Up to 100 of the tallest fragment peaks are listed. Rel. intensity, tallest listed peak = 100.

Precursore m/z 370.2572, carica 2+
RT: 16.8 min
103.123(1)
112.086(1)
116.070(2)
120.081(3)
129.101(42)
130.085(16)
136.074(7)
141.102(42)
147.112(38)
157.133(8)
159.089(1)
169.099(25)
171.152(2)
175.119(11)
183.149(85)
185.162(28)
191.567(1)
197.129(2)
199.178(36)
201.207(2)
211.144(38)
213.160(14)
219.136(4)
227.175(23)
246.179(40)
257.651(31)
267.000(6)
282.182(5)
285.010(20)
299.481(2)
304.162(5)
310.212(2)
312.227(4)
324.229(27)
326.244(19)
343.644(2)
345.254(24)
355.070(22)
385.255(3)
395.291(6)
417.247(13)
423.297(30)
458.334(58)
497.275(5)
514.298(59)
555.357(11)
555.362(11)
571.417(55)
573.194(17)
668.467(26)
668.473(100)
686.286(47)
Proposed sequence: APIIVVK
P(correct): 0.99
Chemical formula: C36H66N8O8
Theoretical neutral mass: 738.5004 Da
Intensity explained: 48%
Bond coverage: 6 of 6
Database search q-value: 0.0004
Measured neutral mass: 738.500 Da
Order taken from the database: none
Assignments:
* 668.473 = y6
* 458.334 = y4
* 571.417 = y5
* 141.102 = a2
* 129.101 = y1-H2O
* 246.179 = y2
* 147.112 = y1
* 423.297 = internal PIIV
* 324.229 = internal PII
* 169.099 = b2
* 345.254 = y3
* 326.244 = internal IIV
* 130.085 = y1-NH3
* 282.182 = b3
* 312.227 = internal IVV

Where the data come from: Proteolytic enzyme: trypsin.